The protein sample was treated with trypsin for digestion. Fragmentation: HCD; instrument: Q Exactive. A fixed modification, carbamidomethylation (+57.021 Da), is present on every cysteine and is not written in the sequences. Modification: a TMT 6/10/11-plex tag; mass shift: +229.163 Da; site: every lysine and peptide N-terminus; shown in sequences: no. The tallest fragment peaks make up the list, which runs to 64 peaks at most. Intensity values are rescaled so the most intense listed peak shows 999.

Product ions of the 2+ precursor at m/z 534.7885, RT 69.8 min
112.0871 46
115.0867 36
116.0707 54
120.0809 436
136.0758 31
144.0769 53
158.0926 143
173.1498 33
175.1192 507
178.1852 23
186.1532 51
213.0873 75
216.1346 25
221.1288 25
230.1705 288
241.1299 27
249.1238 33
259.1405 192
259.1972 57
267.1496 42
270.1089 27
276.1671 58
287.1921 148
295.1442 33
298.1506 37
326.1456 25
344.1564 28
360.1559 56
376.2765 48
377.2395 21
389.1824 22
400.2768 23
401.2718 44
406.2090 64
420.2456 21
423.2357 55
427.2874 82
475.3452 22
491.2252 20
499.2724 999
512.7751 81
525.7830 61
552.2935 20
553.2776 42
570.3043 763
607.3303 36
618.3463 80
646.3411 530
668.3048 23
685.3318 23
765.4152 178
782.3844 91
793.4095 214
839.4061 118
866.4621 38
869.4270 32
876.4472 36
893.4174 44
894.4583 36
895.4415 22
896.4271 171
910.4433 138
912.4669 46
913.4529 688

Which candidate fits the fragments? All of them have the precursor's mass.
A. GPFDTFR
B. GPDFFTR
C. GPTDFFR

The peptide is GPDFFTR (B). Matching the b and y ions to the spectrum gives 7 for A, 11 for B and 5 for C.

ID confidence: 0.99
Identified fragments:
| m/z | ion |
|---|---|
| 112.09 | immonium R-NH3 |
| 120.08 | immonium F |
| 158.09 | y1-NH3 |
| 175.12 | y1 |
| 213.09 | internal PD |
| 221.13 | internal FT-CO |
| 230.17 | cleaved tag |
| 249.12 | internal FT |
| 259.14 | y2-NH3 |
| 259.20 | a1 |
| 267.15 | internal FF-CO |
| 276.17 | y2 |
| 287.19 | b1 |
| 295.14 | internal FF |
| 360.16 | internal PDF |
| 406.21 | y3-NH3 |
| 423.24 | y3 |
| 499.27 | b3 |
| 525.78 | precursor-H2O²⁺ |
| 552.29 | y4-H2O |
| 553.28 | y4-NH3 |
| 570.30 | y4 |
| 618.35 | a4 |
| 646.34 | b4 |
| 668.30 | y5-NH3 |
| 685.33 | y5 |
| 765.42 | a5 |
| 782.38 | y6 |
| 793.41 | b5 |
| 866.46 | a6 |
| 876.45 | b6-H2O |
| 894.46 | b6 |